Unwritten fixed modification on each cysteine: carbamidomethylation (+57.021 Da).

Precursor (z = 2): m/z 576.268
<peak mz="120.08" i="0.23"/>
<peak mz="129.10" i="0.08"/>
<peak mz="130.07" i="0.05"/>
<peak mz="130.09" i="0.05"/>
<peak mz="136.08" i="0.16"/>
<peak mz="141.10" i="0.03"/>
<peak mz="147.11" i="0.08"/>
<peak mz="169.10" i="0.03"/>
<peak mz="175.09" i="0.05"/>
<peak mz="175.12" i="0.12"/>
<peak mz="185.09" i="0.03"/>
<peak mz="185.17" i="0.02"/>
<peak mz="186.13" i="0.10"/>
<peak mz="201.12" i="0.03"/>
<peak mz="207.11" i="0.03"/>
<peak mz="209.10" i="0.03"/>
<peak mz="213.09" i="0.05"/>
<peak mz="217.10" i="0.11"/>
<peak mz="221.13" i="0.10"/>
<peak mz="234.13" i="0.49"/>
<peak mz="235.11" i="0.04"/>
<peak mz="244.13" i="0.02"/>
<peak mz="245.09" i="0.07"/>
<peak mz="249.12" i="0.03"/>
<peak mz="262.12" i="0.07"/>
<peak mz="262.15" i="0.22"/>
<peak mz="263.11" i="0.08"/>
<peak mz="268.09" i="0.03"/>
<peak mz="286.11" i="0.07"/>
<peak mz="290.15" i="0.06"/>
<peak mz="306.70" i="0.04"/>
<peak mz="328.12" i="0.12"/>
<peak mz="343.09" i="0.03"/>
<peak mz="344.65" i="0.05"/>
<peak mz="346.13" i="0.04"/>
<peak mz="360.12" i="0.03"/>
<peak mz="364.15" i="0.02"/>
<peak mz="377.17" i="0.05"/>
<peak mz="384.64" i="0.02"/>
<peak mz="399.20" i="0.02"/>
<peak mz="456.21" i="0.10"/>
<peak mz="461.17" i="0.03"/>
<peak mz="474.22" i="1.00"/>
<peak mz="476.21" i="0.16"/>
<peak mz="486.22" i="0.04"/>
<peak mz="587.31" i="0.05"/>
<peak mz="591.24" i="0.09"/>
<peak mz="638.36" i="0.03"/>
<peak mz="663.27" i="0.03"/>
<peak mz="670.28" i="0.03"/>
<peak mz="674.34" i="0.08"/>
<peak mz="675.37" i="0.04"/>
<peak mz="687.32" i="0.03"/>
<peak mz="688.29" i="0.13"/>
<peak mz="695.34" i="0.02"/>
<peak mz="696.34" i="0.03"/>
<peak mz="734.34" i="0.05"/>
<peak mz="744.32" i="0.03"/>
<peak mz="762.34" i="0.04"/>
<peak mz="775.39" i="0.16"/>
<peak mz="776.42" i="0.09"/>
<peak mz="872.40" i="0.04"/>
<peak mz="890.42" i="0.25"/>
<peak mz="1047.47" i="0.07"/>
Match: NFDTSIPDDK
Estimated confidence: 0.99
PTMs: none | Molecular formula: C49H74N12O20 | Precursor neutral mass: 1150.521 Da | Order not shown by the fragments: N1-F2
Peaks accounted for: 474.22: y4, 234.13: a2, 890.42: y8, 120.08: Imm-F, 262.15: y2, 775.39: y7, 328.12: int(PDD), 456.21: y4-H2O, 263.11: int(FD), 674.34: y6, 147.11: y1, 129.10: y1-H2O, 262.12: b2, 245.09: b2-NH3, 587.31: y5, 377.17: y3, 213.09: int(PD), 130.09: y1-NH3, 235.11: int(FD-CO), 872.40: y8-H2O, 185.09: int(PD-CO), 461.17: b4-NH3, 201.12: int(SI), 360.12: b3-NH3, 244.13: y2-H2O, 364.15: int(FDT)

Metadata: Proteolysis: trypsin. Instrument used: Orbitrap Fusion Lumos. Fragmentation used: HCD.